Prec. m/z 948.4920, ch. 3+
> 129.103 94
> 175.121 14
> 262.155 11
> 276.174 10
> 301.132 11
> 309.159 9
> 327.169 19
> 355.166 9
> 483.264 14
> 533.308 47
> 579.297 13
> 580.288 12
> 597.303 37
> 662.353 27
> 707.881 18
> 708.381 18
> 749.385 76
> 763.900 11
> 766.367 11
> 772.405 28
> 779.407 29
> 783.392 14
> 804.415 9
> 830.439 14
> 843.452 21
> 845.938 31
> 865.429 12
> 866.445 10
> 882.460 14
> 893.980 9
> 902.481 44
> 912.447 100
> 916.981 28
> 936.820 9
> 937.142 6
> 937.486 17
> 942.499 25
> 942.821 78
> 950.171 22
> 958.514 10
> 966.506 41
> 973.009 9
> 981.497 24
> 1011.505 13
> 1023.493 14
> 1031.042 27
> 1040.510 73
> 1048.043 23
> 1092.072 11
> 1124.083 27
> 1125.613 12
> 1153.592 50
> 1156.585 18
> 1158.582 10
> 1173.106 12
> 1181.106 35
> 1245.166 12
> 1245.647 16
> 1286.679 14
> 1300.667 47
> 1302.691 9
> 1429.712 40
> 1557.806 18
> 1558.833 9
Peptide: (-17.03)-QGSVKNWVEFKKEFLQYSEGTLSR (prob. 99%)
Molecular formula: C130H195N33O39 | Calculated mass: 2842.4290 Da | Error: +8.8 ppm
Ions assigned:
175.121  y1 +R
262.155  y2 +S
533.308  y5 +GTL
662.353  y6 +E
749.385  y7 +S
912.447  y8 +Y
1040.510  y9 +Q
1153.592  y10 +L
1300.667  y11 +F
1429.712  y12 +E
1557.806  y13 +K
779.407  y13++
843.452  y14++ +K
916.981  y15++ +F
981.497  y16++ +E
1031.042  y17++ +V
1124.083  y18++ +W
1181.106  y19++ +N
1245.166  y20++ +K
355.166  b4
483.264  b5 +K
597.303  b6 +N
783.392  b7 +W
882.460  b8 +V
1011.505  b9 +E
1158.582  b10 +F
1286.679  b11 +K
707.881  b12++ +K
772.405  b13++ +E
845.938  b14++ +F
902.481  b15++ +L
966.506  b16++ +Q
1048.043  b17++ +Y
1023.493  y9-NH3
973.009  y16-NH3++
579.297  b6-H2O
766.367  b7-NH3
865.429  b8-NH3
763.900  b13-NH3++
893.980  b15-NH3++
327.169  a4
942.499  parent-H2O+++
942.821  parent-NH3+++
276.174  int FK
301.132  int NW
708.381  b12++ isotope

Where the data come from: Sample organism: Homo sapiens. The digestion used trypsin. MS2 fragmentation method: HCD.